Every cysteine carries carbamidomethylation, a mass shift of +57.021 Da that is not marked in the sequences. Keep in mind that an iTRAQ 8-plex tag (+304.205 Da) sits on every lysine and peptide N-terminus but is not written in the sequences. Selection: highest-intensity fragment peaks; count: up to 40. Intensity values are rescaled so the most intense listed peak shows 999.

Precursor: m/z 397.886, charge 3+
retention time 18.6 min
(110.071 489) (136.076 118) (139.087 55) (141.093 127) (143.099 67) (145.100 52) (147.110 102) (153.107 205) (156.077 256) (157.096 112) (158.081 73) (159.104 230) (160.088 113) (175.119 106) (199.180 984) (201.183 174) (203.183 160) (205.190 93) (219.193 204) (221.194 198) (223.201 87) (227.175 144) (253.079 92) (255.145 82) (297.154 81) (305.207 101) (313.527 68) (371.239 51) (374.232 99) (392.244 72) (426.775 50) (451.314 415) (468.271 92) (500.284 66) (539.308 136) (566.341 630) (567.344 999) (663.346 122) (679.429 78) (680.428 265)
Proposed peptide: SHYEVPR
How sure: 90%
Runners-up: n/a
Modified residues: only the fixed ones
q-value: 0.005
Species: Penaeus vannamei
Fragment matches:
110.071: immonium H
136.076: immonium Y
175.119: y_1
255.145: y_2-17
371.239: y_3
392.244: b_1
500.284: y_4
663.346: y_5

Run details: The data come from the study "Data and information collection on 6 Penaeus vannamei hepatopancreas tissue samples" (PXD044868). Organism(s): Penaeus vannamei. Sample conditions: material: hepatopancreas; treatment: white spot syndrome virus infection; time: 12 h post infection. Digest: trypsin. The instrument was Q Exactive HF.